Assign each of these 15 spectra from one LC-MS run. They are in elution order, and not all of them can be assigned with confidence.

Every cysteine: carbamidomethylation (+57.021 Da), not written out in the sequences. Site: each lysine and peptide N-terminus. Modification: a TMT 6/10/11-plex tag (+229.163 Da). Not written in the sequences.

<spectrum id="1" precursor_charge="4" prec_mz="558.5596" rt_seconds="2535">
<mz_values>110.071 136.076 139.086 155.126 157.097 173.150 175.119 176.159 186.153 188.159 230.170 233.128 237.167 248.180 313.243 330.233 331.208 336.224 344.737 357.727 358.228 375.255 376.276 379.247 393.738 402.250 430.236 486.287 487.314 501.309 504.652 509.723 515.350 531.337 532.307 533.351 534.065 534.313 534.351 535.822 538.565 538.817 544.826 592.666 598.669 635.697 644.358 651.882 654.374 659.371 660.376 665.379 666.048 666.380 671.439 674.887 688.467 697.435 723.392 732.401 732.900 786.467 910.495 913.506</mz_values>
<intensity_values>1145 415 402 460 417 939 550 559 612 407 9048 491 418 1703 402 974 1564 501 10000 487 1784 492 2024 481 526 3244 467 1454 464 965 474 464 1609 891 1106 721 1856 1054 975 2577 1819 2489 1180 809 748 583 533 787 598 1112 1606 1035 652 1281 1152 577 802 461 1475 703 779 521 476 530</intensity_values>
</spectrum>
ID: QQASKSPY[+79.9663]N[+0.9840]GVRK
Match confidence: fairly high
Species: Homo sapiens
Order not shown by the fragments: A3-S4, P7-Y8, G10-R12
Assignments: 376.276 y(1) | 688.467 y(4) | 344.737 y(4) 2+ | 402.250 y(5) 2+ | 358.228 b(1) | 486.287 b(2) | 644.358 b(4) | 501.309 b(5) 2+ | 544.826 b(6) 2+ | 515.350 y(2)-NH3 | 671.439 y(4)-NH3 | 336.224 y(4)-NH3 2+ | 786.467 y(5)-NH3 | 393.738 y(5)-NH3 2+ | 535.822 b(6)-H2O 2+ | 330.233 a(1) | 534.065 prec-H3PO4 4+ | 157.097 internal GV | 136.076 immonium Y | 230.170 intact tag | 534.313 prec-H3PO4 4+ M+1

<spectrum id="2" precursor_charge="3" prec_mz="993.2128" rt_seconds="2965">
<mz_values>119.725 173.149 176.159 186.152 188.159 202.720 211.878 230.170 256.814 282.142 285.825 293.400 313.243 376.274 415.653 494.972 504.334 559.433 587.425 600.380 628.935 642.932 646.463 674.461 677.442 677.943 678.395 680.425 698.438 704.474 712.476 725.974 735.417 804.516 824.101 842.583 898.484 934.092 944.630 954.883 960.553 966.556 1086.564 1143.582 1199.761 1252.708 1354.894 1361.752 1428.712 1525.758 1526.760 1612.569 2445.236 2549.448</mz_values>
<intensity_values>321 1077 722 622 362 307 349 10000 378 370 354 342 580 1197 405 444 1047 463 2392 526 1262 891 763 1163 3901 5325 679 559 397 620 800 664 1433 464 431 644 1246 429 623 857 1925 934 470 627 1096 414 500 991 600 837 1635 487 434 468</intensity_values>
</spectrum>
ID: KSPVGKS[+79.9663]PPSTGSTYGSSQK as its M+1 isotope
Match confidence: high
Species: Homo sapiens
Order not shown by the fragments: P3-K6, P9-T11, S13-T14
Assignments: 376.274 y(1) | 504.334 y(2) | 678.395 y(4) | 735.417 y(5) | 898.484 y(6) | 1086.564 y(8) | 1143.582 y(9) | 1428.712 y(12) | 1525.758 y(13) | 587.425 b(1) | 674.461 b(2) | 642.932 b(6) 2+ | 677.442 b(7)-H3PO4 2+ | 725.974 b(8)-H3PO4 2+ | 559.433 a(1) | 646.463 a(2) | 282.142 internal PPS | 230.170 intact tag | 677.943 b(7)-H3PO4 2+ M+1 | 1526.760 y(13) M+1

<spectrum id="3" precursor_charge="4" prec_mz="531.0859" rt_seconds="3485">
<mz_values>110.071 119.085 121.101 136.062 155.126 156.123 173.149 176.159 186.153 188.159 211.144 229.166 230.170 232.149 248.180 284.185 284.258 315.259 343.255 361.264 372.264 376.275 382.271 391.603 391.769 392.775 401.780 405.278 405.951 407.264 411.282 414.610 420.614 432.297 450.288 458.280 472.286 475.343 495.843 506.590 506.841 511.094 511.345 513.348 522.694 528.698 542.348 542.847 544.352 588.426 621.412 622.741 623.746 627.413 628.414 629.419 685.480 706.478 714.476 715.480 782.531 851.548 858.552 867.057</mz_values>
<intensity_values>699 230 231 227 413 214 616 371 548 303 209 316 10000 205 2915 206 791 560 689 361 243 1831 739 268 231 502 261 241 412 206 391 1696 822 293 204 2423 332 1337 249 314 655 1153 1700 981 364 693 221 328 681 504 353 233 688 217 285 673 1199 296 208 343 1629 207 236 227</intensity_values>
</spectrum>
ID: LN[+0.9840]KKS[+79.9663]PPLVK
Match confidence: fairly high
Species: Homo sapiens
Order not shown by the fragments: none
Assignments: 376.275 y(1) | 475.343 y(2) | 588.426 y(3) | 685.480 y(4) | 782.531 y(5) | 391.769 y(5) 2+ | 343.255 b(1) | 458.280 b(2) | 391.603 b(4) 3+ | 851.548 y(6)-H3PO4 | 621.412 b(5)-H3PO4 2+ | 315.259 a(1) | 506.590 prec-H3PO4 4+ | 407.264 internal PPLV | 230.170 intact tag | 506.841 prec-H3PO4 4+ M+1

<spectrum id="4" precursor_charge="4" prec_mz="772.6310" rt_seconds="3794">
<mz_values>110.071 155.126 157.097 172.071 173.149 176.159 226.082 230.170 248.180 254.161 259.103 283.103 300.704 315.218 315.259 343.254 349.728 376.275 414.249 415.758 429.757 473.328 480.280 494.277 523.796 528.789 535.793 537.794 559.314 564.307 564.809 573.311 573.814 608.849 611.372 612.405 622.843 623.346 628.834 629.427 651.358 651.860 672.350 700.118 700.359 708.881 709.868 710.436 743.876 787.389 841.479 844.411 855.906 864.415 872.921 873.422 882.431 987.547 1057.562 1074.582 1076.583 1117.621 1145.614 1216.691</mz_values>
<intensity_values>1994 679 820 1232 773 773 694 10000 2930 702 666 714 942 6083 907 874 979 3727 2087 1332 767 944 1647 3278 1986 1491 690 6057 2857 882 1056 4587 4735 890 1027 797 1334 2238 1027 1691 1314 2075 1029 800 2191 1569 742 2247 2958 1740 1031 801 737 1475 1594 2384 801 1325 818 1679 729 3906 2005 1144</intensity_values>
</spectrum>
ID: LREVMESAVGNSSGSGQNEES[+79.9663]PRK as its M+1 isotope
Match confidence: high
Species: Homo sapiens
Order not shown by the fragments: R2-M5, N11-S21, P22-R23
Assignments: 376.275 y(1) | 629.427 y(3) | 315.218 y(3) 2+ | 343.254 b(1) | 429.757 b(5) 2+ | 987.547 b(6) | 494.277 b(6) 2+ | 1074.582 b(7) | 537.794 b(7) 2+ | 1145.614 b(8) | 573.311 b(8) 2+ | 622.843 b(9) 2+ | 651.358 b(10) 2+ | 612.405 y(3)-NH3 | 349.728 y(4)-H3PO4 2+ | 414.249 y(5)-H3PO4 2+ | 535.793 y(7)-H3PO4 2+ | 700.359 y(11)-H3PO4 2+ | 743.876 y(12)-H3PO4 2+ | 787.389 y(13)-H3PO4 2+ | 844.411 y(14)-H3PO4 2+ | 872.921 y(15)-H3PO4 2+ | 611.372 b(3)-NH3 | 710.436 b(4)-NH3 | 841.479 b(5)-NH3 | 1057.562 b(7)-NH3 | 528.789 b(7)-H2O 2+ | 564.307 b(8)-H2O 2+ | 315.259 a(1) | 1117.621 a(8) | 157.097 internal VG | 172.071 internal GN | 254.161 internal PR | 259.103 internal GNS | 230.170 intact tag | 564.809 b(8)-H2O 2+ M+1 | 573.814 b(8) 2+ M+1 | 623.346 b(9) 2+ M+1 | 651.860 b(10) 2+ M+1 | 873.422 y(15)-H3PO4 2+ M+1

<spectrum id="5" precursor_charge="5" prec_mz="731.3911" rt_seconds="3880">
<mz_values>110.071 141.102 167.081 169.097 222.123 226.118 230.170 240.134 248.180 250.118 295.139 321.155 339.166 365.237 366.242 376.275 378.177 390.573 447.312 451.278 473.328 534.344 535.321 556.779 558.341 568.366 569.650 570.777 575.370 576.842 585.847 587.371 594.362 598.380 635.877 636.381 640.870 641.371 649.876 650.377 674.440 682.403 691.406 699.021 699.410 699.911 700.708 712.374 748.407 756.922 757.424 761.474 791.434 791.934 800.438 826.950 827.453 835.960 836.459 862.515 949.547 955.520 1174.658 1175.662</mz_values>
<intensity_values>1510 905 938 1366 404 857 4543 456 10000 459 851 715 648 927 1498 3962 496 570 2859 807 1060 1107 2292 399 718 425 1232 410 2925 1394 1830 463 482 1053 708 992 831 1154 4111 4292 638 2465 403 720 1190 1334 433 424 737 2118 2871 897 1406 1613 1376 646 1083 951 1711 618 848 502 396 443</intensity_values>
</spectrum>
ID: KQEGPATQVDSAVGT[+79.9663]LPATSPQSTSVQAK as its M+2 isotope
Match confidence: very low
Other possibilities: KQEGPATQVDS[+79.9663]AVGTLPATSPQSTSVQAK as its M+2 isotope, very low; KQEGPATQVDSAVGTLPATS[+79.9663]PQSTSVQAK as its M+2 isotope, very low
Species: Homo sapiens
Assignments under the best match: 376.275 y(1) | 447.312 y(2) | 575.370 y(3) | 674.440 y(4) | 761.474 y(5) | 862.515 y(6) | 949.547 y(7) | 1174.658 y(9) | 451.278 b(4) 2+ | 535.321 b(6) 2+ | 585.847 b(7) 2+ | 649.876 b(8) 2+ | 699.410 b(9) 2+ | 756.922 b(10) 2+ | 800.438 b(11) 2+ | 835.960 b(12) 2+ | 558.341 y(3)-NH3 | 576.842 b(7)-H2O 2+ | 640.870 b(8)-H2O 2+ | 748.407 b(10)-NH3 2+ | 791.434 b(11)-H2O 2+ | 826.950 b(12)-H2O 2+ | 955.520 b(15)-H3PO4 2+ | 141.102 internal PA-CO | 169.097 internal PA | 226.118 internal PQ | 230.170 intact tag | 641.371 b(8)-H2O 2+ M+1 | 650.377 b(8) 2+ M+1 | 699.911 b(9) 2+ M+1 | 757.424 b(10) 2+ M+1 | 791.934 b(11)-H2O 2+ M+1 | 827.453 b(12)-H2O 2+ M+1 | 836.459 b(12) 2+ M+1 | 1175.662 y(9) M+1

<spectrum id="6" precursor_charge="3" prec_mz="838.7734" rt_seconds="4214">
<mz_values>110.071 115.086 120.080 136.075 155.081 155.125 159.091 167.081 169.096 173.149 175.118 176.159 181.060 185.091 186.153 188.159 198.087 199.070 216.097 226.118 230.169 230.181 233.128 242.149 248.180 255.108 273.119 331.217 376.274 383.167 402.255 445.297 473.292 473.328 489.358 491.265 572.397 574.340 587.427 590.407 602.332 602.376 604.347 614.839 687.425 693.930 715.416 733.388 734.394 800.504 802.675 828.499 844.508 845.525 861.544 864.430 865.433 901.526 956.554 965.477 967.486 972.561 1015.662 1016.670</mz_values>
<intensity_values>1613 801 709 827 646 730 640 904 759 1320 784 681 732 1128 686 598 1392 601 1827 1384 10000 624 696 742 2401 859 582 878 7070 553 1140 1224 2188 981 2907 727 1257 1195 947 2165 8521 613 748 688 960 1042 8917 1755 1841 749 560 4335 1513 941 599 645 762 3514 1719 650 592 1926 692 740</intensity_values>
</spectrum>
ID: TAAELLQSQGSQAGGS[+79.9663]QTLK as its M+1 isotope
Match confidence: medium
Other possibilities: TAAELLQSQGSQAGGSQT[+79.9663]LK as its M+1 isotope, very low
Species: Homo sapiens
Assignments under the best match: 376.274 y(1) | 489.358 y(2) | 590.407 y(3) | 331.217 b(1) | 402.255 b(2) | 473.292 b(3) | 602.332 b(4) | 715.416 b(5) | 828.499 b(6) | 956.554 b(7) | 572.397 y(3)-H2O | 844.508 y(6)-H3PO4 | 901.526 y(7)-H3PO4 | 972.561 y(8)-H3PO4 | 445.297 a(3) | 574.340 a(4) | 687.425 a(5) | 800.504 a(6) | 198.087 internal QS-H2O | 216.097 internal QS | 242.149 internal LQ | 255.108 internal SQG-H2O | 273.119 internal SQG | 230.169 intact tag

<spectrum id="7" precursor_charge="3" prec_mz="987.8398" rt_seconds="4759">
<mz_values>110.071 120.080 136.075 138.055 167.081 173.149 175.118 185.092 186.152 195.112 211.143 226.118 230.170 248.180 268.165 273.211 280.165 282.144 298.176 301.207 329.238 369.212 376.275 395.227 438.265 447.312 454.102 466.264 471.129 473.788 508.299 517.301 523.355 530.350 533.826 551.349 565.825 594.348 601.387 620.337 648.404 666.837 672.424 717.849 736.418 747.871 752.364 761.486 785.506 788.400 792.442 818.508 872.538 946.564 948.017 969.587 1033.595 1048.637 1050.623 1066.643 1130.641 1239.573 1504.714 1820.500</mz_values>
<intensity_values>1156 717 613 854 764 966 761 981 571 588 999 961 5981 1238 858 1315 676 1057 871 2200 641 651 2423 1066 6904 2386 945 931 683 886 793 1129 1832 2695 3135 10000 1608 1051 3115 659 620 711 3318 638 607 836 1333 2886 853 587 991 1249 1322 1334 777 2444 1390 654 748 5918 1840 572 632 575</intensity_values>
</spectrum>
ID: AHLPLGQS[+79.9663]NSCGSVLPPSLAAM[+15.9949]AK as its M+1 isotope
Match confidence: medium
Other possibilities: AHLPLGQSN[+0.9840]S[+79.9663]CGSVLPPSLAAM[+15.9949]AK, very low; AHLPLGQSNSCGS[+79.9663]VLPPSLAAM[+15.9949]AK as its M+1 isotope, very low; AHLPLGQSNS[+79.9663]CGSVLPPSLAAM[+15.9949]AK as its M+1 isotope, very low
Species: Homo sapiens
Assignments under the best match: 376.275 y(1) | 447.312 y(2) | 594.348 y(3) | 736.418 y(5) | 1033.595 y(8) | 517.301 y(8) 2+ | 1130.641 y(9) | 565.825 y(9) 2+ | 301.207 b(1) | 438.265 b(2) | 551.349 b(3) | 648.404 b(4) | 761.486 b(5) | 818.508 b(6) | 946.564 b(7) | 473.788 b(7) 2+ | 530.350 y(3)-CH4SO | 601.387 y(4)-CH4SO | 672.424 y(5)-CH4SO | 785.506 y(6)-CH4SO | 872.538 y(7)-CH4SO | 969.587 y(8)-CH4SO | 1066.643 y(9)-CH4SO | 533.826 y(9)-CH4SO 2+ | 508.299 b(8)-H3PO4 2+ | 273.211 a(1) | 523.355 a(3) | 167.081 internal PS-H2O | 185.092 internal PS | 195.112 internal PP | 211.143 internal LP | 268.165 internal PLG | 280.165 internal PSL-H2O | 282.144 internal PPS | 298.176 internal PSL | 369.212 internal PSLA | 395.227 internal LPPS | 466.264 internal PPSLA | 110.071 immonium H | 230.170 intact tag

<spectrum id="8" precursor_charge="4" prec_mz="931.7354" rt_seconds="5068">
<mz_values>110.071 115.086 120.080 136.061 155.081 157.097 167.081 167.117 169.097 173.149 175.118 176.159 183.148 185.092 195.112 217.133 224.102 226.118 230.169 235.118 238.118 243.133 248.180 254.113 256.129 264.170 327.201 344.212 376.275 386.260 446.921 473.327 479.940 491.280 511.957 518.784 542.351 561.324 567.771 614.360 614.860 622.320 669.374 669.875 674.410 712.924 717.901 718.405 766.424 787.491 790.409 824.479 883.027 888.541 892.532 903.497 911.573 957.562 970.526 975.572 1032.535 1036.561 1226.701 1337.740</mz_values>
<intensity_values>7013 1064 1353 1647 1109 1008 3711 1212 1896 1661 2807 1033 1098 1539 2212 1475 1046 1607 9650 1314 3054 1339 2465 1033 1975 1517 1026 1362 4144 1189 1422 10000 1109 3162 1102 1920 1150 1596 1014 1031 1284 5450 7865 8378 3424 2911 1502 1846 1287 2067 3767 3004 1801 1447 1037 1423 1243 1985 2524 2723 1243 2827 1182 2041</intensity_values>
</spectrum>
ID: LMSLLTSPHQPPPPPPASASPSAVPNGPQS[+79.9663]PK as its M+1 isotope
Match confidence: medium
Other possibilities: LMSLLTSPHQPPPPPPASAS[+79.9663]PSAVPNGPQSPK as its M+1 isotope, very low; LMSLLTSPHQPPPPPPAS[+79.9663]ASPSAVPN[+0.9840]GPQSPK, very low
Species: Homo sapiens
Assignments under the best match: 376.275 y(1) | 473.327 y(2) | 561.324 b(3) | 674.410 b(4) | 787.491 b(5) | 888.541 b(6) | 975.572 b(7) | 1337.740 b(10) | 669.374 b(10) 2+ | 717.901 b(11) 2+ | 766.424 b(12) 2+ | 542.351 y(3)-H3PO4 | 622.320 y(3)-H2O | 824.479 y(6)-H3PO4 | 957.562 b(7)-H2O | 903.497 b(15)-NH3 2+ | 238.118 internal PAS-H2O | 256.129 internal PAS | 110.071 immonium H | 230.169 intact tag | 669.875 b(10) 2+ M+1 | 718.405 b(11) 2+ M+1

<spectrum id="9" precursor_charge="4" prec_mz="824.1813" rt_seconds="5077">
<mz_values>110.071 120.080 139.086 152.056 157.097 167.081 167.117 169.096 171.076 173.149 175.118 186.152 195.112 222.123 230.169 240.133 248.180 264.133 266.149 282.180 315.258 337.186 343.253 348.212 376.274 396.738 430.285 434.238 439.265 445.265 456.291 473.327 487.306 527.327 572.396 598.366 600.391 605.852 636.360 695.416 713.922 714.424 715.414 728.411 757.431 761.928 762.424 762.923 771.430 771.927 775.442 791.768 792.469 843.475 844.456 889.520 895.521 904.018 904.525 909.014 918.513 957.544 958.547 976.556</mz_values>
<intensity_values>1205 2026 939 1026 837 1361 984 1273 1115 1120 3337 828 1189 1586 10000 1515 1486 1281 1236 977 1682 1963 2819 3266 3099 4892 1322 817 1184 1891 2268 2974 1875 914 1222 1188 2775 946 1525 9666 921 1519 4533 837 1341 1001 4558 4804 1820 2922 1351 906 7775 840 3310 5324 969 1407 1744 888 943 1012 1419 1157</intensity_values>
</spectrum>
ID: LSGIN[+0.9840]EIPRPFS[+79.9663]PPVTSNTSPPPAAPLAR
Match confidence: fairly high
Species: Homo sapiens
Order not shown by the fragments: P8-R9, P10-T19, P26-A28
Assignments: 175.118 y(1) | 456.291 y(4) | 527.327 y(5) | 598.366 y(6) | 695.416 y(7) | 348.212 y(7) 2+ | 792.469 y(8) | 396.738 y(8) 2+ | 889.520 y(9) | 445.265 y(9) 2+ | 976.556 y(10) | 343.253 b(1) | 430.285 b(2) | 487.306 b(3) | 600.391 b(4) | 715.414 b(5) | 844.456 b(6) | 957.544 b(7) | 605.852 b(9) 2+ | 439.265 y(4)-NH3 | 775.442 y(8)-NH3 | 958.547 y(10)-H2O | 762.424 b(12)-H3PO4 2+ | 909.014 b(15)-H3PO4 2+ | 315.258 a(1) | 572.396 a(4) | 167.117 internal PP-CO | 169.096 internal PA | 195.112 internal PP | 240.133 internal PAA | 266.149 internal PPA | 282.180 internal APL | 337.186 internal PPAA | 434.238 internal PPPAA | 120.080 immonium F | 230.169 intact tag | 762.923 b(12)-H3PO4 2+ M+1

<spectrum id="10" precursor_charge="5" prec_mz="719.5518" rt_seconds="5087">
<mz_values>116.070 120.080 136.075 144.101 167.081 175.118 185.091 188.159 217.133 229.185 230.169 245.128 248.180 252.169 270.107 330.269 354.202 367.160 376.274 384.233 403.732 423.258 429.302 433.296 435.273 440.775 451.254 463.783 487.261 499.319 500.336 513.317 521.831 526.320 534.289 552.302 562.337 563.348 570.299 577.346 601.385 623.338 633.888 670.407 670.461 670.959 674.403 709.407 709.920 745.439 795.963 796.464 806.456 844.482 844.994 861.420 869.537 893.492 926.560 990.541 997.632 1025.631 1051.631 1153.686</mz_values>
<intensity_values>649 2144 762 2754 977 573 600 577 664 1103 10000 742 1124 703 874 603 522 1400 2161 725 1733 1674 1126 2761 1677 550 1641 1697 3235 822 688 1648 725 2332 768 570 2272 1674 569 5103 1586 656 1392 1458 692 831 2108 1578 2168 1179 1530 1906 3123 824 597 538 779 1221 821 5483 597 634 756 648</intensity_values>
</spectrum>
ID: RVVLGDGVQLPPGDYSTTPGGTLFS[+79.9663]TT[+79.9663]PGGTR as its M+1 isotope
Match confidence: very low
Other possibilities: RVVLGDGVQLPPGDYSTT[+79.9663]PGGTLFSTT[+79.9663]PGGTR as its M+1 isotope, very low; RVVLGDGVQLPPGDYSTTPGGTLFST[+79.9663]T[+79.9663]PGGTR as its M+1 isotope, very low; RVVLGDGVQLPPGDY[+79.9663]STTPGGTLFSTT[+79.9663]PGGTR as its M+1 isotope, very low
Assignments under the best match: 175.118 y(1) | 487.261 y(5) | 869.537 b(6) | 435.273 b(6) 2+ | 926.560 b(7) | 463.783 b(7) 2+ | 1025.631 b(8) | 513.317 b(8) 2+ | 1153.686 b(9) | 577.346 b(9) 2+ | 633.888 b(10) 2+ | 570.299 y(6)-H3PO4 | 997.632 a(8) | 270.107 internal PGD | 367.160 internal PPGD | 120.080 immonium F | 136.075 immonium Y | 230.169 intact tag

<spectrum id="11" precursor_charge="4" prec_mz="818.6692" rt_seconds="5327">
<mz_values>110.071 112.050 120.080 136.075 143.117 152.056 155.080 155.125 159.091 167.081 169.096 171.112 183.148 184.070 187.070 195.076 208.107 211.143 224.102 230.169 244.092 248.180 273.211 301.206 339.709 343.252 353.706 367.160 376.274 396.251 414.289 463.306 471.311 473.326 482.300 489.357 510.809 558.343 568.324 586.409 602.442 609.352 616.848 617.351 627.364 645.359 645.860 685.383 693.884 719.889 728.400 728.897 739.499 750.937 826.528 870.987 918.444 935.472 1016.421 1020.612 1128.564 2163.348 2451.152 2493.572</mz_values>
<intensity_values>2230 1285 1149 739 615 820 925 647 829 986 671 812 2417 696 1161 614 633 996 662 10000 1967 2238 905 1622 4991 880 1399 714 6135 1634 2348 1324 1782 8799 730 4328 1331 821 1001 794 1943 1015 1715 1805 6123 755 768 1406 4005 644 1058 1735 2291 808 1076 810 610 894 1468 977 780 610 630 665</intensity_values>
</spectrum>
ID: AIGSS[+79.9663]PLGS[+79.9663]GEGLLGLSPGPN[+0.9840]GHSHLLK
Match confidence: fairly high
Species: Homo sapiens
Order not shown by the fragments: S5-L7, G8-S17
Assignments: 376.274 y(1) | 489.357 y(2) | 602.442 y(3) | 739.499 y(4) | 826.528 y(5) | 482.300 y(6) 2+ | 1020.612 y(7) | 510.809 y(7) 2+ | 568.324 y(8) 2+ | 616.848 y(9) 2+ | 645.359 y(10) 2+ | 693.884 y(11) 2+ | 301.206 b(1) | 414.289 b(2) | 471.311 b(3) | 558.343 b(4) | 935.472 b(7) | 728.400 y(12)-H2O 2+ | 627.364 b(5)-H3PO4 | 273.211 a(1) | 143.117 internal IG-CO | 155.080 internal PG | 171.112 internal IG | 183.148 internal PL-CO | 187.070 internal GE | 211.143 internal PL | 244.092 internal GEG | 367.160 internal PGPN[+0.9840] | 110.071 immonium H | 230.169 intact tag | 617.351 y(9) 2+ M+1 | 645.860 y(10) 2+ M+1 | 728.897 y(12)-H2O 2+ M+1

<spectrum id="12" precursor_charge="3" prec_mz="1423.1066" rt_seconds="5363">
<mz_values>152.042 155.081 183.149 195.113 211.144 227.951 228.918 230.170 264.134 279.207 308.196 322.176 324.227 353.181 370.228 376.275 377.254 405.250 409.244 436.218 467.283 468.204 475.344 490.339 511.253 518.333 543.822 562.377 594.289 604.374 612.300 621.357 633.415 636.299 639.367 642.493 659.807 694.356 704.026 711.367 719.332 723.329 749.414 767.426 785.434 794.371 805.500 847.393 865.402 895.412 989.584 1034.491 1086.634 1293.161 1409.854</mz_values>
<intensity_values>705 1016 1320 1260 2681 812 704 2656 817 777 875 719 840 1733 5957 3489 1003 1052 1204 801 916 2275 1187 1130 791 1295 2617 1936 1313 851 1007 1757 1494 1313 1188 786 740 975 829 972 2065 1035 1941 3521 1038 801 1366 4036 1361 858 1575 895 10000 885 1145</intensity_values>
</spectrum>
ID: AS[+79.9663]PATQPPPLLPPSATGPDATVGGPAPTPLLPPSATASVK as its M+2 isotope
Match confidence: fairly high
Species: Homo sapiens
Order not shown by the fragments: A1-S2, P3-A4, T5-Q6, P7-T28, P29-L31, P33-S34, A35-T36
Assignments: 376.275 y(1) | 475.344 y(2) | 562.377 y(3) | 633.415 y(4) | 805.500 y(6) | 989.584 y(8) | 1086.634 y(9) | 543.822 y(9) 2+ | 1409.854 y(12) | 468.204 b(2) | 636.299 b(4) | 865.402 b(6) | 370.228 b(2)-H3PO4 | 467.283 b(3)-H3PO4 | 639.367 b(5)-H3PO4 | 719.332 b(5)-H2O | 767.426 b(6)-H3PO4 | 847.393 b(6)-H2O | 155.081 internal GP | 183.149 internal PL-CO | 195.113 internal PP | 211.144 internal PL | 308.196 internal PPL | 324.227 internal PLL | 353.181 internal PPSA | 405.250 internal PPPL | 409.244 internal PTPL | 511.253 internal PPSATG | 518.333 internal PPPLL | 230.170 intact tag

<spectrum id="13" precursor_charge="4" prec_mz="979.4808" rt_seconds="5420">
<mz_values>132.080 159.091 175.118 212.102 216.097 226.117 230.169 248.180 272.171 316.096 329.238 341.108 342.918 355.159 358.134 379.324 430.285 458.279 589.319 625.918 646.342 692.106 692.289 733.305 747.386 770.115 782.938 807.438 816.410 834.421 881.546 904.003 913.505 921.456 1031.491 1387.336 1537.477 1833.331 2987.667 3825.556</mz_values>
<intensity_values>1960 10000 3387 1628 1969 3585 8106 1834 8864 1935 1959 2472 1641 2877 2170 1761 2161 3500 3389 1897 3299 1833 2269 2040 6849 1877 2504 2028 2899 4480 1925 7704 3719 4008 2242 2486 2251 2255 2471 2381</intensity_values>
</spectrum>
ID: VEMGTSSQNDVDMSWIPQETLNQINKAS[+79.9663]PR as its M+1 isotope
Match confidence: fairly high
Other possibilities: VEMGTSSQNDVDMSWIPQET[+79.9663]LNQINKASPR as its M+1 isotope, very low
Species: Homo sapiens
Order not shown by the fragments: Q8-S28
Assignments under the best match: 175.118 y(1) | 272.171 y(2) | 329.238 b(1) | 458.279 b(2) | 589.319 b(3) | 646.342 b(4) | 747.386 b(5) | 834.421 b(6) | 921.456 b(7) | 904.003 y(14)-H3PO4 2+ | 816.410 b(6)-H2O | 1031.491 b(8)-H2O | 430.285 a(2) | 216.097 internal SQ | 226.117 internal PQ | 355.159 internal PQE | 358.134 internal QND | 159.091 immonium W | 230.169 intact tag

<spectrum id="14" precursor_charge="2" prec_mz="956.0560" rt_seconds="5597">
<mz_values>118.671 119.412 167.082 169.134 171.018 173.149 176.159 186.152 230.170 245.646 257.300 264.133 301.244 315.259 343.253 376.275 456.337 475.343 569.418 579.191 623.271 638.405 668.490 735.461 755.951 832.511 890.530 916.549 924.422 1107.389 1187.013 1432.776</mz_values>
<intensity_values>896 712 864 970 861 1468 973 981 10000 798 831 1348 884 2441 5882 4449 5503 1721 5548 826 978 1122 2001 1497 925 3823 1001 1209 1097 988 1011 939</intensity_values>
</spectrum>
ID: ILIVTQT[+79.9663]PPYVK as its M+1 isotope
Match confidence: low
Other possibilities: ILIVT[+79.9663]QTPPYVK as its M+1 isotope, very low; ILIVT[+79.9663]Q[+0.9840]TPPYVK, very low
Species: Homo sapiens
Assignments under the best match: 376.275 y(1) | 475.343 y(2) | 638.405 y(3) | 735.461 y(4) | 832.511 y(5) | 343.253 b(1) | 456.337 b(2) | 569.418 b(3) | 668.490 b(4) | 315.259 a(1) | 230.170 intact tag

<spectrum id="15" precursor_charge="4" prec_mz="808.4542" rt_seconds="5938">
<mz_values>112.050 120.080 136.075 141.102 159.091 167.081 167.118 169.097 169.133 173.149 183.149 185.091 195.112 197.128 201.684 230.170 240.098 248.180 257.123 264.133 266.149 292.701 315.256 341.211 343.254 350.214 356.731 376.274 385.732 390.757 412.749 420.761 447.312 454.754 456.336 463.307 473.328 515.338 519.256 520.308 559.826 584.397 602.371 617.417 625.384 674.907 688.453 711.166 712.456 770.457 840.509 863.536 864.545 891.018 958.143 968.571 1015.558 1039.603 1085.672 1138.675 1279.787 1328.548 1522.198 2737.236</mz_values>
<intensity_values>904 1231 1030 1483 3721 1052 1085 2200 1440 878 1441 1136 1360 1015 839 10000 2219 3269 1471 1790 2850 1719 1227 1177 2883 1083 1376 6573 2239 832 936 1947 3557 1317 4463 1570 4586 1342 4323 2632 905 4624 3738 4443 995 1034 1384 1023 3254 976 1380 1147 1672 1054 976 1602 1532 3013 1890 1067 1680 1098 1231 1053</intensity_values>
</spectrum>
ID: LLQQQQAVPVPPAPSS[+79.9663]PPPLWAGLAK as its M+2 isotope
Match confidence: medium
Other possibilities: LLQQQQAVPVPPAPS[+79.9663]SPPPLWAGLAK as its M+2 isotope, very low
Species: Homo sapiens
Assignments under the best match: 376.274 y(1) | 447.312 y(2) | 617.417 y(4) | 688.453 y(5) | 343.254 b(1) | 456.336 b(2) | 584.397 b(3) | 712.456 b(4) | 840.509 b(5) | 968.571 b(6) | 1039.603 b(7) | 1138.675 b(8) | 315.256 a(1) | 266.149 internal PPA | 159.091 immonium W | 230.170 intact tag

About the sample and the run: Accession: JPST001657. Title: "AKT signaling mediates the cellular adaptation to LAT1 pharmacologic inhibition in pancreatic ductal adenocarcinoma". The sample comes from Homo sapiens. Cleaved with trypsin. Analysis was carried out on Q Exactive.